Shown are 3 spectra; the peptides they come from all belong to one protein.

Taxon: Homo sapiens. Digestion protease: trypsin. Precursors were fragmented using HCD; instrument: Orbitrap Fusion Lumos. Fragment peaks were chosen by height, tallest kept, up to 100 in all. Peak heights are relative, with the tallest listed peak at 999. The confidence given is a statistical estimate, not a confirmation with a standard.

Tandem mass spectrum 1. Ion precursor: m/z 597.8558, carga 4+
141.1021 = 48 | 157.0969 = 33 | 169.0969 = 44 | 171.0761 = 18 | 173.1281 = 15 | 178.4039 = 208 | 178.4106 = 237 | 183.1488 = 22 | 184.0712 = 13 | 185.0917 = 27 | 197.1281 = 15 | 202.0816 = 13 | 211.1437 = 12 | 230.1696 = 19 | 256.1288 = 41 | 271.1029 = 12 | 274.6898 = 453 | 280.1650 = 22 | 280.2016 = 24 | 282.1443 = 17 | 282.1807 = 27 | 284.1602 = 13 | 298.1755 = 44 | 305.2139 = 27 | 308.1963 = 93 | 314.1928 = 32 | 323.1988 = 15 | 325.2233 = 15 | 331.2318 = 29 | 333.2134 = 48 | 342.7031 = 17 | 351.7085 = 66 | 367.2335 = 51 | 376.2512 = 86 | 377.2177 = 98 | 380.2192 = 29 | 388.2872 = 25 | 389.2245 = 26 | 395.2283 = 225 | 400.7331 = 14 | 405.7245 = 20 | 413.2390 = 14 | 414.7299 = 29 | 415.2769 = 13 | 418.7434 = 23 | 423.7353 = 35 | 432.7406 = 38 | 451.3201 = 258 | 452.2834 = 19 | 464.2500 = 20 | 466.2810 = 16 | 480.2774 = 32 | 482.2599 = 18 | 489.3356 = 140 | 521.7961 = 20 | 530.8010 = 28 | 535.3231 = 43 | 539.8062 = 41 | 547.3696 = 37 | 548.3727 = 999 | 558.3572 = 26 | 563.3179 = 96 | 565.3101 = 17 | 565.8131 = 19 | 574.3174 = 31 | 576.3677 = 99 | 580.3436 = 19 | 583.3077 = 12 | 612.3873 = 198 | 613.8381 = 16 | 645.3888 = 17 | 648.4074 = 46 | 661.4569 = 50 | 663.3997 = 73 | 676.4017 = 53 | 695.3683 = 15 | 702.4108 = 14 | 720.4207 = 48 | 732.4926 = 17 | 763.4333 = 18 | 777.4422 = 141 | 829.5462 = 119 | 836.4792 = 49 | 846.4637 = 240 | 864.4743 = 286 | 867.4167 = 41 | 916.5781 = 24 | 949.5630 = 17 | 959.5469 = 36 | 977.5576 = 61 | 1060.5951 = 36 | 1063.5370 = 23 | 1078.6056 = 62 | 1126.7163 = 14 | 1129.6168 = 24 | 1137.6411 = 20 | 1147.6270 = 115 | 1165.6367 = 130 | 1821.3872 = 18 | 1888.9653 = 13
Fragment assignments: 451.3201 y1; 548.3727 y2; 274.6898 y2++; 661.4569 y3; 331.2318 y3++; 732.4926 y4; 829.5462 y5; 415.2769 y5++; 916.5781 y6; 1126.7163 y8; 612.3873 y9++; 376.2512 b1; 489.3356 b2; 576.3677 b3; 663.3997 b4; 720.4207 b5; 777.4422 b6; 864.4743 b7; 977.5576 b8; 1078.6056 b9; 1165.6367 b10; 558.3572 b3-H2O; 645.3888 b4-H2O; 702.4108 b5-H2O; 846.4637 b7-H2O; 959.5469 b8-H2O; 1060.5951 b9-H2O; 1147.6270 b10-H2O; 836.4792 a7; 949.5630 a8; 1137.6411 a10; 141.1021 internal PA-CO; 157.0969 internal SP-CO; 169.0969 internal PA; 183.1488 internal PL-CO; 184.0712 internal SGG-H2O; 185.0917 internal SP; 202.0816 internal SGG; 211.1437 internal PL; 256.1288 internal SPA; 280.1650 internal PLS-H2O; 282.1443 internal SPP; 282.1807 internal PAL; 298.1755 internal PLS; 308.1963 internal PPL; 395.2283 internal SPPL; 563.3179 internal PPLSPA; 305.2139 intact tag
Top candidate: [TMTpro]-ALSSGGSITSPPLSPALPK[TMTpro] (almost certain)

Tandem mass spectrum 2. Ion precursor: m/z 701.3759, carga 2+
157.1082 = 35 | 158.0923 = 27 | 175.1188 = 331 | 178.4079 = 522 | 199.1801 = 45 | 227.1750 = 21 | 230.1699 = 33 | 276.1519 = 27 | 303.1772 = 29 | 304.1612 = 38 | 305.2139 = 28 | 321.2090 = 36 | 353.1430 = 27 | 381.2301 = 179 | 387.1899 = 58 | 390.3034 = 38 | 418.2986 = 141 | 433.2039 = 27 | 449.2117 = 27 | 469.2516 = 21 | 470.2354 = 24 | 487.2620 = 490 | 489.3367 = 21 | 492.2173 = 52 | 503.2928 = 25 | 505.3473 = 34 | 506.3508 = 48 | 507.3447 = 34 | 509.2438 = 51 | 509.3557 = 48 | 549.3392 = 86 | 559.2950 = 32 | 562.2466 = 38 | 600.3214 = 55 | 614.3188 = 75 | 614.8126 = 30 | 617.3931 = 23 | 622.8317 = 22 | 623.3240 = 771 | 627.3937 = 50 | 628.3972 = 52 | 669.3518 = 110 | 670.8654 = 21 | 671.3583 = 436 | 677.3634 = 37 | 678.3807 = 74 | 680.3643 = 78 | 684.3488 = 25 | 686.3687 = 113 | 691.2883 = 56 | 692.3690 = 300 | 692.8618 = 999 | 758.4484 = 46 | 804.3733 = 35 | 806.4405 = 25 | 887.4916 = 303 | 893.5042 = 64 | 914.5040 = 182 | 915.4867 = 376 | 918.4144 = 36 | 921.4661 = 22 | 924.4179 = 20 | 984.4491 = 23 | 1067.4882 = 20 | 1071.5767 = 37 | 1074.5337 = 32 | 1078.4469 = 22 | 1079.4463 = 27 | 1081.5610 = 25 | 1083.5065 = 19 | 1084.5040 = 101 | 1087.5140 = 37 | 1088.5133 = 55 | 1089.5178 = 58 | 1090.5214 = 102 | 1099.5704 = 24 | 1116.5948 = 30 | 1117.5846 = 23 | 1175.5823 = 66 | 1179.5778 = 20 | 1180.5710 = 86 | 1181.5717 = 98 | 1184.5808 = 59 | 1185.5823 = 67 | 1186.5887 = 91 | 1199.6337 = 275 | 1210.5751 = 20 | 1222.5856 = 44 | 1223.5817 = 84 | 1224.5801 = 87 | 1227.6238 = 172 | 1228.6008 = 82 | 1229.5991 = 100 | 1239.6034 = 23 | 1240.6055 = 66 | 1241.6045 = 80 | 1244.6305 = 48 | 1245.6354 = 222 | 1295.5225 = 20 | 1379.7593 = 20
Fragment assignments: 175.1188 y1; 304.1612 y2; 433.2039 y3; 562.2466 y4; 691.2883 y5; 984.4491 y7; 418.2986 b1; 1227.6238 b7; 614.3188 b7++; 157.1082 y1-H2O; 158.0923 y1-NH3; 1081.5610 b6-NH3; 390.3034 a1; 1199.6337 a7; 692.3690 parent-H2O++; 692.8618 parent-NH3++; 305.2139 intact tag
Top candidate: [TMTpro]-LRHEEEER (highly likely)

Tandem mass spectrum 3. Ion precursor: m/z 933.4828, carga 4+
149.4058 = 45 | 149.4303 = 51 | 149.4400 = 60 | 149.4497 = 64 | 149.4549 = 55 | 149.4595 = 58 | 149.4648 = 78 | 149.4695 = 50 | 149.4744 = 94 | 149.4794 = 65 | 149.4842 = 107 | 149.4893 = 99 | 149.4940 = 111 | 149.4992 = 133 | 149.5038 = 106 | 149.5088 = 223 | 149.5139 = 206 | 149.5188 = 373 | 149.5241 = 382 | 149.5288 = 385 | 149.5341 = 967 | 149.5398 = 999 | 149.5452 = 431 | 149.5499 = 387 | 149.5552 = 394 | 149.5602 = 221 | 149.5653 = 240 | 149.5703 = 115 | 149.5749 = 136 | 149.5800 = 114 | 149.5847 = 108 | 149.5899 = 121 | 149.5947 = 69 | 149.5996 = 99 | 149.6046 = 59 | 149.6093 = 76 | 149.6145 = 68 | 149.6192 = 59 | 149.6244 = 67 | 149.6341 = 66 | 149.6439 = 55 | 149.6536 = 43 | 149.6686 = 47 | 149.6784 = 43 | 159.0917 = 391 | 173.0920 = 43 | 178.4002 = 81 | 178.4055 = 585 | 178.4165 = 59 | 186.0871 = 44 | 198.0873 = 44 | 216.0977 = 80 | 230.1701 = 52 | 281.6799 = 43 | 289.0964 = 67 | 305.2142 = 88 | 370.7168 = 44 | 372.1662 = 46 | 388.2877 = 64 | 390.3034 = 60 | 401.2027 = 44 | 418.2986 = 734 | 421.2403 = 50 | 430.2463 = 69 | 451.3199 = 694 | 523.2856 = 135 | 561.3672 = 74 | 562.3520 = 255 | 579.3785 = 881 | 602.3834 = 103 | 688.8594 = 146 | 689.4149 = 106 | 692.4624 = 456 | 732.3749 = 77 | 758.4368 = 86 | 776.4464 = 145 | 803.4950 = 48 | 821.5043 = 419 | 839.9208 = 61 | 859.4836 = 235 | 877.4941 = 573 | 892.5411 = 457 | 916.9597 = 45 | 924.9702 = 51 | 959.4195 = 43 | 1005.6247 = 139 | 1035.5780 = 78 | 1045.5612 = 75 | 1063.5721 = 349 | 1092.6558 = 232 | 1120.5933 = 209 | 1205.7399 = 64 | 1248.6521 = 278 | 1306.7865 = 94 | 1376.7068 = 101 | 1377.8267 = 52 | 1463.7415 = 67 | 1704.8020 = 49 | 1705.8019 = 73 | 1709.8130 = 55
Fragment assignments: 451.3199 y1; 579.3785 y2; 692.4624 y3; 821.5043 y4; 892.5411 y5; 1005.6247 y6; 1092.6558 y7; 1205.7399 y8; 1306.7865 y9; 1377.8267 y10; 418.2986 b1; 602.3834 b3; 689.4149 b4; 776.4464 b5; 877.4941 b6; 1063.5721 b7; 1120.5933 b8; 1248.6521 b9; 1376.7068 b10; 1463.7415 b11; 561.3672 y2-H2O; 562.3520 y2-NH3; 281.6799 y2-NH3++; 803.4950 y4-H2O; 758.4368 b5-H2O; 859.4836 b6-H2O; 1045.5612 b7-H2O; 390.3034 a1; 1035.5780 a7; 173.0920 internal TA; 186.0871 internal GQ; 198.0873 internal QS-H2O; 216.0977 internal QS; 289.0964 internal C[Carbamidomethyl]Q; 372.1662 internal WGQ; 401.2027 internal SLAE; 159.0917 imm(W); 305.2142 intact tag
Top candidate: [TMTpro]-LPSSSTWGQQSNTTAC[Carbamidomethyl]QSQATLSLAEIQK[TMTpro] (almost certain)

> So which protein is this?
GRB10-interacting GYF protein 2 (GIGYF2, Q6Y7W6).

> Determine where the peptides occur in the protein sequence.
ALSSGGSITSPPLSPALPK (17-35), LRHEEEER (875-882), LPSSSTWGQQSNTTACQSQATLSLAEIQK (923-951).

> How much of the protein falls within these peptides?
covered=56; length=1299 residues; coverage=4%